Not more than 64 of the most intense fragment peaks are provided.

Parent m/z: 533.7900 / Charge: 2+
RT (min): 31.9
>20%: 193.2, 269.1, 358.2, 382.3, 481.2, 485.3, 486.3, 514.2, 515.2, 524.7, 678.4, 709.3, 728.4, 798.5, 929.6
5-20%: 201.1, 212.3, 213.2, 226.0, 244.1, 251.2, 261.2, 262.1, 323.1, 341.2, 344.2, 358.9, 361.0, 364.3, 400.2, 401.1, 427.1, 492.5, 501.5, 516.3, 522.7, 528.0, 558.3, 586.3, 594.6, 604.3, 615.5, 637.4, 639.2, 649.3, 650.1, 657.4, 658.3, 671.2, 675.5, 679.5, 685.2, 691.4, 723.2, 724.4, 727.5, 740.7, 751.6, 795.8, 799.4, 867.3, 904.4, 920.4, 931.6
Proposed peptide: HMLVLDPNK
Reliability: almost certain, 99%
Chemical formula: C47H79N13O13S
Mass error: +1.3 ppm
Matched intensity: 44%
Bond coverage: 7 of 8
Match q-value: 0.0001
Residues the ladder does not order: L5-D6
Assigned peaks: 261.2 is y2 | 358.2 is y3 | 586.3 is y5 | 685.2 is y6 | 798.5 is y7 | 929.6 is y8 | 269.1 is b2 | 382.3 is b3 | 481.2 is b4 | 709.3 is b6 | 920.4 is b8 | 244.1 is y2-17 | 341.2 is y3-17 | 251.2 is b2-18 | 691.4 is b6-18 | 524.7 is prec-18^2+ | 799.4 is y7 isotope

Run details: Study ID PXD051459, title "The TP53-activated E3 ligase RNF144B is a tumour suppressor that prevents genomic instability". The specimen is from Mus musculus. The sample: material: oncogene-expressing (E1A, HRas G12V) mouse embryonic fibroblasts; genotype: control shRNA (Renilla); medium: DMEM with 10% FBS. The enzyme used for digestion was trypsin. Spectra were acquired by HCD fragmentation; the instrument was Orbitrap Eclipse. Expect fragment mass errors of up to 0.5 m/z.